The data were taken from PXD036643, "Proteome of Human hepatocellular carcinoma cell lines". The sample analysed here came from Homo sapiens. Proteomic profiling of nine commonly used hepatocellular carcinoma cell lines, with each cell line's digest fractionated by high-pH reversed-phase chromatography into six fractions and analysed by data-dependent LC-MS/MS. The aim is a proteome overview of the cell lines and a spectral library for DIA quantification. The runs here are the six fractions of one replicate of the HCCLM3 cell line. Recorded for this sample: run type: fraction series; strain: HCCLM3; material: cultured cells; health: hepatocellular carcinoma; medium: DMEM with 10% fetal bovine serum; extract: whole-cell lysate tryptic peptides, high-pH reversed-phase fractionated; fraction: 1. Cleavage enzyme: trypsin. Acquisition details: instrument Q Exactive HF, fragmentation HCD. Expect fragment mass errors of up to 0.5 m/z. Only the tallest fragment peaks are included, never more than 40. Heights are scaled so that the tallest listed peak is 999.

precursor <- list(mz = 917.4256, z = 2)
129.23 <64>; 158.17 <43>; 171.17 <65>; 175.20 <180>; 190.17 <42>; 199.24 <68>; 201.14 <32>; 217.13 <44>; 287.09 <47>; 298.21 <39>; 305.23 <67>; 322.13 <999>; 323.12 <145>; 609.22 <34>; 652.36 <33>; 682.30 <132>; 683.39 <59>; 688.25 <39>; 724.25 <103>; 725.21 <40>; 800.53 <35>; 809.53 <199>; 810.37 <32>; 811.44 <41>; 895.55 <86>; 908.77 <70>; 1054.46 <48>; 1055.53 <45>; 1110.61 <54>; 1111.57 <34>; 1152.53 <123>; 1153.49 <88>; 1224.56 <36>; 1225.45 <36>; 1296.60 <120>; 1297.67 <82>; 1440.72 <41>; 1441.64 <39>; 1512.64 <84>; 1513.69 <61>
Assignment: TDLEKDIISDTSGDFR + a sodium ion in place of a proton (+21.982 Da) (site open)
Assignment confidence: 40%
Could also be: anything else [60%]
Neutral mass: 1832.837 Da
What each peak is:
y1-NH3 158.17
y1 175.20
b2 217.13
y2-NH3 305.23
y2 322.13
b5 609.22
y6 682.30
y6 iso1 683.39
b6 724.25
b6 iso1 725.21
y14-H2O(2+) 800.53
y14(2+) 809.53
y10 1110.61
y10 iso1 1111.57
b10 1152.53
b10 iso1 1153.49
b14 1512.64
b14 iso1 1513.69